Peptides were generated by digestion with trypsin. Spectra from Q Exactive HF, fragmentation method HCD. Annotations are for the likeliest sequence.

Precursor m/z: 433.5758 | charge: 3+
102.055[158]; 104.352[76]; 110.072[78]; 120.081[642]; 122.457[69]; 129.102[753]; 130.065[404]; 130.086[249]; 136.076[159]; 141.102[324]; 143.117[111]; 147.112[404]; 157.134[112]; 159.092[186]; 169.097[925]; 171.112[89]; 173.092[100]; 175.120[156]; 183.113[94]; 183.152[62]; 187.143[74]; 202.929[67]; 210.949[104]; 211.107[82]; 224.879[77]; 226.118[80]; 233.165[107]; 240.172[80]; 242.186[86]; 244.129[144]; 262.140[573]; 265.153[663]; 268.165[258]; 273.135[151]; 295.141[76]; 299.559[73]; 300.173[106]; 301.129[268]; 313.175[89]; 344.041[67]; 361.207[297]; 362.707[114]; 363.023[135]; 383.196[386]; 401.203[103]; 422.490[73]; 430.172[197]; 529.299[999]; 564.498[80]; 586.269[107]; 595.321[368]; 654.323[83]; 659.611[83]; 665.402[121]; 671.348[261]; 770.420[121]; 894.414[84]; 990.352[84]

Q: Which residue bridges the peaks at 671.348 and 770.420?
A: With a residue mass of 99.068, valine (V) matches the gap of 99.072.

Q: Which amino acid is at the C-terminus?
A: It is lysine (K).

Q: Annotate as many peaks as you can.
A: [(102.055, "imm(E)"), (129.102, "y1-H2O"), (130.086, "y1-NH3"), (147.112, "y1"), (159.092, "imm(W)"), (242.186, "b2"), (244.129, "y2-H2O"), (262.140, "y2"), (265.153, "y5^2+"), (268.165, "VPA internal"), (361.207, "y3"), (383.196, "PAVD internal"), (430.172, "NWE internal"), (529.299, "y5"), (654.323, "b5-NH3"), (671.348, "b5"), (770.420, "b6")]

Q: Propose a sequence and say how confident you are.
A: LKNWEVPAVDK
Confidence: 99%

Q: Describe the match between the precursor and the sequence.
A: The calculated value is m/z 433.5750, and the resulting error is +1.9 ppm.

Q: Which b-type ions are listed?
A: b2, b5 and b6.

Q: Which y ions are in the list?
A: y1, y2, y3 and y5.